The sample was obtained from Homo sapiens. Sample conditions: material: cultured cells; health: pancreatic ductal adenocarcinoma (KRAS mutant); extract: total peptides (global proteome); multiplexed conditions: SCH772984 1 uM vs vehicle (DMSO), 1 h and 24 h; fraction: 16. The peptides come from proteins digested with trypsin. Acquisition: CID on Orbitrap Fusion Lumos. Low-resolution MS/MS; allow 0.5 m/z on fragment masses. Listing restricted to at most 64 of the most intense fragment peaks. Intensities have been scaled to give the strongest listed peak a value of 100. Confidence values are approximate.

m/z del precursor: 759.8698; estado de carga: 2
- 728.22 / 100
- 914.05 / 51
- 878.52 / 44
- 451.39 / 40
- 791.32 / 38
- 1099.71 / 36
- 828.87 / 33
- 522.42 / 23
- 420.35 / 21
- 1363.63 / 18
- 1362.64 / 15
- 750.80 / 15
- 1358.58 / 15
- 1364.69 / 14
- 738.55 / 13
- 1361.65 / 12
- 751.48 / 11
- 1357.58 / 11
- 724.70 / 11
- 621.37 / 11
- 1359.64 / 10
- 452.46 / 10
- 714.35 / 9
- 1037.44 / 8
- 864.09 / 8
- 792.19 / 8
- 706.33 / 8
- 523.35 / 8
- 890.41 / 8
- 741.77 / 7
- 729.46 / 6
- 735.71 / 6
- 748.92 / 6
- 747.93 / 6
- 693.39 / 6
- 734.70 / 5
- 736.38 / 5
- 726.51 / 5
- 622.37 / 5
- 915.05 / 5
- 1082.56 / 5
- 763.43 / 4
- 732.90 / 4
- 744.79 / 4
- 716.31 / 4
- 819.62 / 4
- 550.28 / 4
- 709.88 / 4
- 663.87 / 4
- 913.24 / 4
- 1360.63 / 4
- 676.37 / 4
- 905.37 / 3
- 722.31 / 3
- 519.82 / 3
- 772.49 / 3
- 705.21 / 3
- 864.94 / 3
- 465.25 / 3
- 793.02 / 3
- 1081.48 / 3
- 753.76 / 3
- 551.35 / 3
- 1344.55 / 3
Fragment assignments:
y_5: 728.22
y_8: 1099.71
y_8(2+): 550.28
b_1: 420.35
b_3: 676.37
b_4: 791.32
b_5: 890.41
b_6: 1037.44
b_8: 1344.55
y_3-NH3: 465.25
y_8-H2O: 1081.48
y_8-NH3: 1082.56
a_4: 763.43
p-H2O(2+): 750.80
b_4 M+1: 792.19
Top candidate: (tmtpro)-DQQDVFC(cam)FR
Estimated confidence: 98%
Modifications: a TMTpro tag on the N-terminus and carbamidomethylation on C7
Elemental formula: C60[13C]7H100N16[15N]2O20S
Calculated mass: 1517.7258 Da
Matched intensity: 34%
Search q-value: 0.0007
Source protein: Signal transducer and activator of transcription 2 (STAT2, P52630)
Measured neutral mass: 1517.725 Da